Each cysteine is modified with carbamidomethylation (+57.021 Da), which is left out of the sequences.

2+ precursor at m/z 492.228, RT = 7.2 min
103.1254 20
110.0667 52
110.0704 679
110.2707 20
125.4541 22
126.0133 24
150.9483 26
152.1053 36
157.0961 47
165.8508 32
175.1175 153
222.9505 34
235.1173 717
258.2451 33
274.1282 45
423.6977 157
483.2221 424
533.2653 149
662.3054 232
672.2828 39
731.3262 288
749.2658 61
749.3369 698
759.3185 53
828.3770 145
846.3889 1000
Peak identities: 175.1175 y1 | 533.2653 y4 | 662.3054 y5 | 749.3369 y6 | 846.3889 y7 | 423.6977 y7²⁺ | 235.1173 b2 | 731.3262 y6-H2O | 828.3770 y7-H2O | 483.2221 precursor-H2O²⁺ | 672.2828 int. PSETQE | 110.0704 immonium H
Best hit: HPSETQER, 0.99
Calculated monoisotopic mass: 982.4468 Da
Cleavages seen: 5 of 7
Observed mass: 982.441 Da
Residues whose order the peaks leave open: T5-E7

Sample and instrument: The protease used was trypsin. The peptide ions were fragmented by HCD; the mass spectrometer was Orbitrap Fusion Lumos.